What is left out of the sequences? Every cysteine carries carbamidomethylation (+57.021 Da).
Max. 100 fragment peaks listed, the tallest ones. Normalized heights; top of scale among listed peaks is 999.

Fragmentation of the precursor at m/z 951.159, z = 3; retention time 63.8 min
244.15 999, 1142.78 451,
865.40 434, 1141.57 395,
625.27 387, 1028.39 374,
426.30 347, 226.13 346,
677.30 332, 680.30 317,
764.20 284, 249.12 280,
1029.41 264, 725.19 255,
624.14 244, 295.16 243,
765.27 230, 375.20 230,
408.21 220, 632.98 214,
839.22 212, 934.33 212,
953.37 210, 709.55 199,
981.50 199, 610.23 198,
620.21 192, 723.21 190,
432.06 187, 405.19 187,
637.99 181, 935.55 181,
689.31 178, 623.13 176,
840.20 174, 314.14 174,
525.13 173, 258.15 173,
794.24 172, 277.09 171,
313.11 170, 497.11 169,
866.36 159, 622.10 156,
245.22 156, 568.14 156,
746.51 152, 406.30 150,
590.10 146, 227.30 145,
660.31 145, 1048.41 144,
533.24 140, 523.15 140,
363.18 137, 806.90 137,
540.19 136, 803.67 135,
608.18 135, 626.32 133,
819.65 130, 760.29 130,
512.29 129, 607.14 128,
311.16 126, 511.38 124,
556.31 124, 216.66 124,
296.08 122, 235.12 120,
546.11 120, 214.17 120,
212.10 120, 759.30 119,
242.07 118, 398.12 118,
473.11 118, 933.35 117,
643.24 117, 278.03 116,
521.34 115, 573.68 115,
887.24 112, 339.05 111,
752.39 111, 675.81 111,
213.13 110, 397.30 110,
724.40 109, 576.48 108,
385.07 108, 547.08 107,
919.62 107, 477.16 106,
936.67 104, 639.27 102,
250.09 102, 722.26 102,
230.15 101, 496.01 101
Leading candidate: LSNPNVDVLPQSLAYVIYTSGSTGMPK 0.98
Elemental formula: C127H203N31O41S | Bonds covered: 10 of 26 | From protein: Plipastatin synthase subunit D (ppsD, P94459) | Measured neutral mass: 2850.455 Da
Labelled peaks:
m/z 226.13: y2-18
m/z 244.15: y2
m/z 375.20: y3
m/z 533.24: y5
m/z 620.21: y6
m/z 625.27: b6
m/z 626.32: b6 13C
m/z 660.31: y7-17
m/z 677.30: y7
m/z 680.30: b13-18(2+)
m/z 689.31: b13(2+)
m/z 865.40: y9
m/z 866.36: y9 13C
m/z 1028.39: y10
m/z 1029.41: y10 13C
m/z 1141.57: y11

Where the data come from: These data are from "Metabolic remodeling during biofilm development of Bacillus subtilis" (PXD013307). The sample originates from Bacillus subtilis subsp. subtilis NCIB 3610 = ATCC 6051 = DSM 10. Sample details: strain: NCIB 3610; material: pellicle biofilm cells; time: 28 h. Proteins were digested with trypsin. Peptides were fragmented with HCD. Expect fragment mass errors of up to 0.5 m/z.